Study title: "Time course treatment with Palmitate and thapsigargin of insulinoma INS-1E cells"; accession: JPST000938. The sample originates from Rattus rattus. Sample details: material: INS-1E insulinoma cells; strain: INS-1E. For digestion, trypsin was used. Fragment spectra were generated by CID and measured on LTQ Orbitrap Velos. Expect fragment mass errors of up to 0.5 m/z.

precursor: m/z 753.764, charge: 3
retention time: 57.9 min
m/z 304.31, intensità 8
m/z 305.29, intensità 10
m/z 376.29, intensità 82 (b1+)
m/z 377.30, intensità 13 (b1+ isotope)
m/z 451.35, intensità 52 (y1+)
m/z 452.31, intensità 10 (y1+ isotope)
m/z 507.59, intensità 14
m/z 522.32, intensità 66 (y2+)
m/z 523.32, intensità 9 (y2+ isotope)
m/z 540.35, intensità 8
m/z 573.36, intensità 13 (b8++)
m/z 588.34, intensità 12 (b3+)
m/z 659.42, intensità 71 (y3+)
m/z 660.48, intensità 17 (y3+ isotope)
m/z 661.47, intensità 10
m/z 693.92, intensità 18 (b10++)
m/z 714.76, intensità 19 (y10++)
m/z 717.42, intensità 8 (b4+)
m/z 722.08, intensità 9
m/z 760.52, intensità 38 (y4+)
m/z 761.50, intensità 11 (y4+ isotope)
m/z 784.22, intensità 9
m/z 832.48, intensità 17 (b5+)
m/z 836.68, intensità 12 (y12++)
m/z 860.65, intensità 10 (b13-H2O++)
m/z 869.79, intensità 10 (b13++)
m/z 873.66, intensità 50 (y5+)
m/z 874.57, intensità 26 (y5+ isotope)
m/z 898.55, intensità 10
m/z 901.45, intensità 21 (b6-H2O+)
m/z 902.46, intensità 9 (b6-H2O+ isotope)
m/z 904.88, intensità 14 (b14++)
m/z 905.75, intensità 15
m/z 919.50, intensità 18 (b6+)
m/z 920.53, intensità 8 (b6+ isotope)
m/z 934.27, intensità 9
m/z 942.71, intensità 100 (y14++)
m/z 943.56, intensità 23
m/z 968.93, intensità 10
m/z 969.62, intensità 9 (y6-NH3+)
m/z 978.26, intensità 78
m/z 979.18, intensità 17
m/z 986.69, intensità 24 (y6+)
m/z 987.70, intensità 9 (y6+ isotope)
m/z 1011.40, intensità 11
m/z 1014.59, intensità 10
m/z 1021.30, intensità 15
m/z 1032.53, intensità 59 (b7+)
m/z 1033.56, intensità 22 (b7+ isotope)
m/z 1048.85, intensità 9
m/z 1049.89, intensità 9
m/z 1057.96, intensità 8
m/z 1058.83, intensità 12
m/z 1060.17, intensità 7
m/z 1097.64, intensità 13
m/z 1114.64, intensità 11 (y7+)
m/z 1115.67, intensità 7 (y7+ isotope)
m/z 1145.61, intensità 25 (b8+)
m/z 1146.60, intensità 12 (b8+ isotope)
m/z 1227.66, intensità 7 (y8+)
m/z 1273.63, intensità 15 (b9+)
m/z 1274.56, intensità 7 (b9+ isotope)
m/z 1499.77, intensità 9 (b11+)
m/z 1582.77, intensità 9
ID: [+304.2054]-APDEDSLIQLLTHAK[+304.2054]
Confidence: very strong, 99%
Elemental formula: C86[13C]14H167N25[15N]2O31; Share of listed intensity explained: 74%; Residues whose order the peaks leave open: P2-D3